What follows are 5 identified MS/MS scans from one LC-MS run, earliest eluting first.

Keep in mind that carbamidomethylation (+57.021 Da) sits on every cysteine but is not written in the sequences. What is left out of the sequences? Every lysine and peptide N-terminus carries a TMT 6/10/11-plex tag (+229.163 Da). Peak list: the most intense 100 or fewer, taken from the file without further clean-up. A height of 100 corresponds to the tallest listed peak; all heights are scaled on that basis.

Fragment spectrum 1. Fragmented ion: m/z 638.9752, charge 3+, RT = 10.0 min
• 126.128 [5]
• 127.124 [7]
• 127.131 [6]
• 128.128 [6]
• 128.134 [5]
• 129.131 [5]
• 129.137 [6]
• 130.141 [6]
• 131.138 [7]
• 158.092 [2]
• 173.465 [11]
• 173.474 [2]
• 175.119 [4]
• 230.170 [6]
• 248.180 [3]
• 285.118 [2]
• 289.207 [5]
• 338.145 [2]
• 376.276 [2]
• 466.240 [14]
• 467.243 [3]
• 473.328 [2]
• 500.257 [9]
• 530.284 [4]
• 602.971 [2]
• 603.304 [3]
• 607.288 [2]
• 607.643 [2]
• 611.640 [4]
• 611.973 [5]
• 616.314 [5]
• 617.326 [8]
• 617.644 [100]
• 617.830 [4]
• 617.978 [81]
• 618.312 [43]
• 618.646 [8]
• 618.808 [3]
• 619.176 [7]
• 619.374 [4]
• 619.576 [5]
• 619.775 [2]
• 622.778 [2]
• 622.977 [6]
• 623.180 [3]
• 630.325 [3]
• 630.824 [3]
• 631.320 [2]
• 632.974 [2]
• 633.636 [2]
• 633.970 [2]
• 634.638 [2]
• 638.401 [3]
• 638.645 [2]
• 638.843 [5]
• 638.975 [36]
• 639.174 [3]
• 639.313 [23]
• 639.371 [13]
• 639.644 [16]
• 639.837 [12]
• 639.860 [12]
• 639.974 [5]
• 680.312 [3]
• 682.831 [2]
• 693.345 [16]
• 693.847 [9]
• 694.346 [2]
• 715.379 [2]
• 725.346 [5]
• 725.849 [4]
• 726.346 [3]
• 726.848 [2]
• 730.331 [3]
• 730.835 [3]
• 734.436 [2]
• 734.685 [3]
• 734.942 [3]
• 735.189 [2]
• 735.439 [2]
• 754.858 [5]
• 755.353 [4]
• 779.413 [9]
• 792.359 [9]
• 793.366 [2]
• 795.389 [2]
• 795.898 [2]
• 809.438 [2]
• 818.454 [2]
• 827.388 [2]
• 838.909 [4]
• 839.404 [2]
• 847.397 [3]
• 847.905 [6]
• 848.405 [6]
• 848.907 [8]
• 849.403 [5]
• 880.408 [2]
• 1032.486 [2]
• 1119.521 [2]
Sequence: SM(ox)SEVSTRPNDFGSR
Posterior probability: 0.99
Chemical formula: C75[13C]4H128N23[15N]O29S
Monoisotopic mass: 1913.9104 Da
Precursor mass error: -3.5 ppm
Cleavages seen: 6 of 14
Taxon: Chaetomium thermophilum
Order not shown by the fragments: S1-S3, V5-R8, P9-D11, F12-G13
Fragment ions: 175.12 is y1, 466.24 is y4, 792.36 is y7, 682.83 is y12^2, 680.31 is b4, 725.35 is b11^2, 827.39 is b13^2, 158.09 is y1-NH3, 1032.49 is y9-NH3, 1119.52 is y10-NH3, 616.31 is b4-CH4SO, 715.38 is b5-CH4SO, 289.21 is a1, 617.64 is p-CH4SO^3, 632.97 is p-H2O^3, 638.98 is p^3, 230.17 is cleaved tag, 126.13 is reporter ion, 127.12 is reporter ion, 127.13 is reporter ion, 128.13 is reporter ion, 128.13 is reporter ion, 129.13 is reporter ion, 129.14 is reporter ion, 130.14 is reporter ion, 131.14 is reporter ion, 467.24 is y4 isotope, 617.98 is p-CH4SO^3 isotope, 618.31 is p-CH4SO^3 2nd isotope, 618.65 is p-CH4SO^3 3rd isotope, 639.31 is p^3 isotope, 639.64 is p^3 2nd isotope, 639.97 is p^3 3rd isotope, 725.85 is b11^2 isotope, 726.35 is b11^2 2nd isotope, 726.85 is b11^2 3rd isotope, 793.37 is y7 isotope

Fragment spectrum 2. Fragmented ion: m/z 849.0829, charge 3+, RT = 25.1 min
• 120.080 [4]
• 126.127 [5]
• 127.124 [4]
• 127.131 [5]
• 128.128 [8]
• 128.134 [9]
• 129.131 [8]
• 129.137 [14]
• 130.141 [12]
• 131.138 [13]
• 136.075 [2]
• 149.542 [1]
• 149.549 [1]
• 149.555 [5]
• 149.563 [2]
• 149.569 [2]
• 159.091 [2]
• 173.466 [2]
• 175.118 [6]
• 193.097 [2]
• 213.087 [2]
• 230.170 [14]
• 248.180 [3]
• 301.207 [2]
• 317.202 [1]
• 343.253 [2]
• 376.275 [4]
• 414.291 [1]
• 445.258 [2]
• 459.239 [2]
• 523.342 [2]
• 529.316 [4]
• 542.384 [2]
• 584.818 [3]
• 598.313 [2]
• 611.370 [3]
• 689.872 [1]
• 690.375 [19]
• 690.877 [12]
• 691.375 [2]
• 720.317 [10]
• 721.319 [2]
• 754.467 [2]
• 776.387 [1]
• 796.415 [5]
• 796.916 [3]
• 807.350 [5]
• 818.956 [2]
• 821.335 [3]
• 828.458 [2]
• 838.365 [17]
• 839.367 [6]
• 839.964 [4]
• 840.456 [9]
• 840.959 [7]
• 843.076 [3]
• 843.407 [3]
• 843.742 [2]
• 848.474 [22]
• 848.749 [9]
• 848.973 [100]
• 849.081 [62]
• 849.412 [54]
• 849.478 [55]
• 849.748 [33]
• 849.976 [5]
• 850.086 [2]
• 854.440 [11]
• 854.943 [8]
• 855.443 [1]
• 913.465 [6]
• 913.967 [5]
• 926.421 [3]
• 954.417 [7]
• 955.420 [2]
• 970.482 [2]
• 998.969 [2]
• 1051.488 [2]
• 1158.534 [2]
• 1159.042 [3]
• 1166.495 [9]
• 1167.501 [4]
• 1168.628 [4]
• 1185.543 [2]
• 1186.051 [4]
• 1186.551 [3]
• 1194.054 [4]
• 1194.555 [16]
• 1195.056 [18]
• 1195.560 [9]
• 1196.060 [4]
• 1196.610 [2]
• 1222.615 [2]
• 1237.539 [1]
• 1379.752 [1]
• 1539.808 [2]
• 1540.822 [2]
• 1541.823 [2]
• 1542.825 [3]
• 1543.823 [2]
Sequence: SQCDSFPDALKPGCYWR
Posterior probability: 0.99
Chemical formula: C107[13C]8H171N27[15N]2O32S2
Monoisotopic mass: 2544.2295 Da
Precursor mass error: -1.1 ppm
Cleavages seen: 10 of 16
Taxon: Chaetomium thermophilum
Order not shown by the fragments: C3-D4, P7-D8, P12-W16
Fragment ions: 175.12 is y1, 838.37 is y6, 598.31 is y7^2, 1379.75 is y9, 690.38 is y9^2, 796.42 is y11^2, 913.47 is y13^2, 317.20 is b1, 445.26 is b2, 720.32 is b4, 807.35 is b5, 954.42 is b6, 1166.50 is b8, 1237.54 is b9, 854.44 is b11^2, 821.34 is y6-NH3, 926.42 is a6, 843.08 is p-H2O^3, 849.08 is p^3, 213.09 is int. PD, 542.38 is int. ALK, 754.47 is int. PDALK, 120.08 is immonium F, 136.08 is immonium Y, 159.09 is immonium W, 230.17 is cleaved tag, 126.13 is reporter ion, 127.12 is reporter ion, 127.13 is reporter ion, 128.13 is reporter ion, 128.13 is reporter ion, 129.13 is reporter ion, 129.14 is reporter ion, 130.14 is reporter ion, 131.14 is reporter ion, 690.88 is y9^2 isotope, 691.38 is y9^2 2nd isotope, 721.32 is b4 isotope, 796.92 is y11^2 isotope, 839.37 is y6 isotope, 843.41 is p-H2O^3 isotope, 843.74 is p-H2O^3 2nd isotope, 849.41 is p^3 isotope, 849.75 is p^3 2nd isotope, 850.09 is p^3 3rd isotope, 854.94 is b11^2 isotope, 855.44 is b11^2 2nd isotope, 913.97 is y13^2 isotope, 955.42 is b6 isotope, 1167.50 is b8 isotope

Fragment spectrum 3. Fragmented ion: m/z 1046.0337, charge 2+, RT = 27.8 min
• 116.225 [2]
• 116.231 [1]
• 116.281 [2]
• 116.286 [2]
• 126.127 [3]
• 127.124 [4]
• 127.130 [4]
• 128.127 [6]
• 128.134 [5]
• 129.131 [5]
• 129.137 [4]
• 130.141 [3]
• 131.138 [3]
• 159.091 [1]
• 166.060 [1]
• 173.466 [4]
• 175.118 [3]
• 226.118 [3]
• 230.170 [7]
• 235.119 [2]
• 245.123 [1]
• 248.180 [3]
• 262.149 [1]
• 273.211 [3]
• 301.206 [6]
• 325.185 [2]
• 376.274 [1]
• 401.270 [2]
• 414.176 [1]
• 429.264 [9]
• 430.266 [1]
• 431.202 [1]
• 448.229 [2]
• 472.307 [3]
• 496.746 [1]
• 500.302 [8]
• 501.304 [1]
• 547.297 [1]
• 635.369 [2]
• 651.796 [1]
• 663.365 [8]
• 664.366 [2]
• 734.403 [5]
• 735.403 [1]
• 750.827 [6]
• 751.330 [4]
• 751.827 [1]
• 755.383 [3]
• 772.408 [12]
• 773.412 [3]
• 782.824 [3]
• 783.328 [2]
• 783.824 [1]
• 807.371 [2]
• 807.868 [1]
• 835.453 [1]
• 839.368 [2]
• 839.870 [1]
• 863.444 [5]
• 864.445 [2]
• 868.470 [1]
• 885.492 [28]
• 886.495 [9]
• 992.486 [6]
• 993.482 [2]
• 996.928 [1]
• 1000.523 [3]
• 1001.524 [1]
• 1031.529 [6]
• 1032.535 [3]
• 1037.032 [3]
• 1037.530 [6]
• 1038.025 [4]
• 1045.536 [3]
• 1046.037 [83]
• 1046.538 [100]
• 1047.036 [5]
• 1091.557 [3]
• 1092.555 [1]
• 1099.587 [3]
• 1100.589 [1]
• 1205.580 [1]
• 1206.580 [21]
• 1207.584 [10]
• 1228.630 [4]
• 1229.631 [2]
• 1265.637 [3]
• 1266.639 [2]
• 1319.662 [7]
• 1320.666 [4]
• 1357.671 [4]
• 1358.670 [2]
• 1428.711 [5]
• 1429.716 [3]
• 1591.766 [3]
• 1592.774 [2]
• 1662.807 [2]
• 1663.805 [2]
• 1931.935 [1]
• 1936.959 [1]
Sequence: AQAYAEEVDIPQVWSR
Posterior probability: 0.99
Chemical formula: C91[13C]4H144N23[15N]O29
Monoisotopic mass: 2090.0636 Da
Precursor mass error: -5.1 ppm
Cleavages seen: 14 of 15
Taxon: Chaetomium thermophilum
Order not shown by the fragments: P11-Q12
Fragment ions: 175.12 is y1, 262.15 is y2, 448.23 is y3, 547.30 is y4, 772.41 is y6, 885.49 is y7, 1000.52 is y8, 1099.59 is y9, 1228.63 is y10, 1357.67 is y11, 1428.71 is y12, 1591.77 is y13, 1662.81 is y14, 301.21 is b1, 429.26 is b2, 500.30 is b3, 663.37 is b4, 734.40 is b5, 863.44 is b6, 992.49 is b7, 1091.56 is b8, 1206.58 is b9, 1319.66 is b10, 245.12 is y2-NH3, 431.20 is y3-NH3, 755.38 is y6-NH3, 868.47 is y7-NH3, 273.21 is a1, 401.27 is a2, 472.31 is a3, 635.37 is a4, 835.45 is a6, 1037.03 is p-H2O^2, 1037.53 is p-NH3^2, 1046.04 is p^2, 226.12 is int. PQ, 325.19 is int. PQV, 159.09 is immonium W, 230.17 is cleaved tag, 126.13 is reporter ion, 127.12 is reporter ion, 127.13 is reporter ion, 128.13 is reporter ion, 128.13 is reporter ion, 129.13 is reporter ion, 129.14 is reporter ion, 130.14 is reporter ion, 131.14 is reporter ion, 430.27 is b2 isotope, 501.30 is b3 isotope, 664.37 is b4 isotope, 735.40 is b5 isotope, 773.41 is y6 isotope, 864.45 is b6 isotope, 886.50 is y7 isotope, 993.48 is b7 isotope, 1001.52 is y8 isotope, 1038.03 is p-NH3^2 isotope, 1046.54 is p^2 isotope, 1047.04 is p^2 2nd isotope, 1092.56 is b8 isotope, 1100.59 is y9 isotope, 1207.58 is b9 isotope, 1229.63 is y10 isotope, 1320.67 is b10 isotope, 1358.67 is y11 isotope, 1429.72 is y12 isotope, 1592.77 is y13 isotope, 1663.81 is y14 isotope

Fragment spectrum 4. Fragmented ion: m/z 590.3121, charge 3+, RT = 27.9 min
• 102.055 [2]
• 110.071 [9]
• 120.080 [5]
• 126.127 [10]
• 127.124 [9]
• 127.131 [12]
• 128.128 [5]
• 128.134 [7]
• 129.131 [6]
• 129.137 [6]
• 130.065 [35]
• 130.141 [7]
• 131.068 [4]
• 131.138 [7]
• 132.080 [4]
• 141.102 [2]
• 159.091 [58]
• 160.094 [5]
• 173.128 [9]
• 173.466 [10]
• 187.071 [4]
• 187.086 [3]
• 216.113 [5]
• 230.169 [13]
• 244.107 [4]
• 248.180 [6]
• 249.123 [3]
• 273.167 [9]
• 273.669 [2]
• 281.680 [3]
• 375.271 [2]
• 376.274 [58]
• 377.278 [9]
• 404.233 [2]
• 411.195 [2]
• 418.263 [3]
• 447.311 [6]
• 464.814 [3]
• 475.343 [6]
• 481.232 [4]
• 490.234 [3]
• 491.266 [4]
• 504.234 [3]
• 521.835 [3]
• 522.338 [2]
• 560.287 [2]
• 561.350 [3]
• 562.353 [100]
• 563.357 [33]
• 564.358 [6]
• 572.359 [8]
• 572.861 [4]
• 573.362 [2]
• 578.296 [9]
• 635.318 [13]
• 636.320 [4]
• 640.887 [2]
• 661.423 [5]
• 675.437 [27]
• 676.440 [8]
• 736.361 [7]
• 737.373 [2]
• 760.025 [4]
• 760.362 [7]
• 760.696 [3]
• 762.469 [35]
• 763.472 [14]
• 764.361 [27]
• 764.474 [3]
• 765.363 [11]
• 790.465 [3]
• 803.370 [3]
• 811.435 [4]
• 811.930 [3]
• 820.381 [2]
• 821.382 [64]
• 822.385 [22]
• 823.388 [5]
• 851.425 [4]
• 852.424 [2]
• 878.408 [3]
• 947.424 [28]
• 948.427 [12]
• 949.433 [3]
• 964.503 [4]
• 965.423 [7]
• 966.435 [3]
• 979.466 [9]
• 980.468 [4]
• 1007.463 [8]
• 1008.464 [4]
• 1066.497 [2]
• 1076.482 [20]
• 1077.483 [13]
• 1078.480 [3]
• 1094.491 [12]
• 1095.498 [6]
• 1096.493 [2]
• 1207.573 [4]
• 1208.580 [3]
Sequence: SSSSGEGWSLWK
Posterior probability: 0.99
Chemical formula: C74[13C]8H123N17[15N]2O24
Monoisotopic mass: 1767.9197 Da
Precursor mass error: -3.0 ppm
Cleavages seen: 10 of 11
Taxon: Chaetomium thermophilum
Order not shown by the fragments: S1-S2
Fragment ions: 376.27 is y1, 562.35 is y2, 281.68 is y2^2, 675.44 is y3, 762.47 is y4, 404.23 is b2, 491.27 is b3, 578.30 is b4, 635.32 is b5, 764.36 is b6, 821.38 is b7, 1007.46 is b8, 1094.49 is b9, 1207.57 is b10, 273.17 is y2-NH3^2, 560.29 is b4-H2O, 803.37 is b7-H2O, 1076.48 is b9-H2O, 736.36 is a6, 979.47 is a8, 1066.50 is a9, 187.07 is int. GE, 216.11 is int. GW-CO, 244.11 is int. GW, 102.06 is immonium E, 159.09 is immonium W, 230.17 is cleaved tag, 126.13 is reporter ion, 127.12 is reporter ion, 127.13 is reporter ion, 128.13 is reporter ion, 128.13 is reporter ion, 129.13 is reporter ion, 129.14 is reporter ion, 130.14 is reporter ion, 131.14 is reporter ion, 160.09 is immonium W isotope, 273.67 is y2-NH3^2 isotope, 377.28 is y1 isotope, 563.36 is y2 isotope, 564.36 is y2 2nd isotope, 636.32 is b5 isotope, 676.44 is y3 isotope, 763.47 is y4 isotope, 764.47 is y4 2nd isotope, 765.36 is b6 isotope, 822.39 is b7 isotope, 823.39 is b7 2nd isotope, 980.47 is a8 isotope, 1008.46 is b8 isotope, 1077.48 is b9-H2O isotope, 1078.48 is b9-H2O 2nd isotope, 1095.50 is b9 isotope, 1096.49 is b9 2nd isotope, 1208.58 is b10 isotope

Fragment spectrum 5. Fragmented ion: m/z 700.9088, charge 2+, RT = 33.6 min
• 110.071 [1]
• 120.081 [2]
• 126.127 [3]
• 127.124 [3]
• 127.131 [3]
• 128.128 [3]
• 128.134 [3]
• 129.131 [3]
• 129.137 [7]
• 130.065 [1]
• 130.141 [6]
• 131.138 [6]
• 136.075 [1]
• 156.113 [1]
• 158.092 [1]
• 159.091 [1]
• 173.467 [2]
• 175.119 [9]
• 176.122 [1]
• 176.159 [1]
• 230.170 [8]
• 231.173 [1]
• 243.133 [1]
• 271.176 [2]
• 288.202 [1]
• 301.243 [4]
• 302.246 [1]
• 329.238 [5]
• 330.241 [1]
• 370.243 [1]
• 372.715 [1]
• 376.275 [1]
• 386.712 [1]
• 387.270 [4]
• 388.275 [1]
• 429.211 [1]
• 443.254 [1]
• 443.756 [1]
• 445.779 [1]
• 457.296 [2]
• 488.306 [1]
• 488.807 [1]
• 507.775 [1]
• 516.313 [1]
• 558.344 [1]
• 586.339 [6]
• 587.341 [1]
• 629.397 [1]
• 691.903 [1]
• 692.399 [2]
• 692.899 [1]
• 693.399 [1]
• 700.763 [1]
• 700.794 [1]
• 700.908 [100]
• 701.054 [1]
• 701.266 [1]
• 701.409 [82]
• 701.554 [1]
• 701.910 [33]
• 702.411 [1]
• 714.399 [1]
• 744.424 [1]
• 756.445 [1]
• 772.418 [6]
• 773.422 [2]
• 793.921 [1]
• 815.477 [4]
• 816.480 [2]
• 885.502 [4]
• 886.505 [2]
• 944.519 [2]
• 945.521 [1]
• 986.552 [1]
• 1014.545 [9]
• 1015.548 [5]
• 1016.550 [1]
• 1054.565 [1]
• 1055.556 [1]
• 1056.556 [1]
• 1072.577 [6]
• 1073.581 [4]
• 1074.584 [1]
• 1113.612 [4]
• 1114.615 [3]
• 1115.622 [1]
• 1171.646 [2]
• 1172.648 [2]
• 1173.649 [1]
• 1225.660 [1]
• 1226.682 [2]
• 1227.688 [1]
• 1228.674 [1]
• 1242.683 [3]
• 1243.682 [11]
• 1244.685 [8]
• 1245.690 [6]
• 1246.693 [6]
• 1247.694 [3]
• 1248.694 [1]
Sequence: VQEWLEVLR
Posterior probability: 0.99
Chemical formula: C62[13C]4H106N15[15N]O17
Monoisotopic mass: 1399.8026 Da
Precursor mass error: +0.3 ppm
Cleavages seen: 8 of 8
Taxon: Chaetomium thermophilum
Order not shown by the fragments: none
Fragment ions: 175.12 is y1, 288.20 is y2, 387.27 is y3, 516.31 is y4, 629.40 is y5, 815.48 is y6, 944.52 is y7, 1072.58 is y8, 329.24 is b1, 457.30 is b2, 586.34 is b3, 772.42 is b4, 885.50 is b5, 1014.55 is b6, 1113.61 is b7, 158.09 is y1-NH3, 271.18 is y2-NH3, 370.24 is y3-NH3, 1054.57 is y8-H2O, 1055.56 is y8-NH3, 301.24 is a1, 558.34 is a3, 744.42 is a4, 986.55 is a6, 691.90 is p-H2O^2, 692.40 is p-NH3^2, 700.91 is p^2, 243.13 is int. LE, 429.21 is int. EWL, 159.09 is immonium W, 230.17 is cleaved tag, 126.13 is reporter ion, 127.12 is reporter ion, 127.13 is reporter ion, 128.13 is reporter ion, 128.13 is reporter ion, 129.13 is reporter ion, 129.14 is reporter ion, 130.14 is reporter ion, 131.14 is reporter ion, 176.12 is y1 isotope, 231.17 is cleaved tag isotope, 302.25 is a1 isotope, 330.24 is b1 isotope, 388.28 is y3 isotope, 587.34 is b3 isotope, 692.90 is p-NH3^2 isotope, 693.40 is p-NH3^2 2nd isotope, 701.41 is p^2 isotope, 701.91 is p^2 2nd isotope, 702.41 is p^2 3rd isotope, 773.42 is b4 isotope, 816.48 is y6 isotope, 886.51 is b5 isotope, 945.52 is y7 isotope, 1015.55 is b6 isotope, 1016.55 is b6 2nd isotope, 1056.56 is y8-NH3 isotope, 1073.58 is y8 isotope, 1074.58 is y8 2nd isotope, 1114.62 is b7 isotope, 1115.62 is b7 2nd isotope

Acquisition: Taxonomy: Thermochaetoides thermophila. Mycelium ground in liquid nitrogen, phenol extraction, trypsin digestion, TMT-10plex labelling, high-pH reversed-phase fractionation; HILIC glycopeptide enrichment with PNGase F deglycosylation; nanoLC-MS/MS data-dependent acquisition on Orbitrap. Sample conditions: strain: CGMCC 3.17990; material: mycelium; medium: CCM medium; time: 3 days growth; temperature: 30, 50 and 55 °C mixed in one TMT set; fraction: 13. Protein digestion was performed with trypsin. Acquired on Q Exactive Plus with HCD.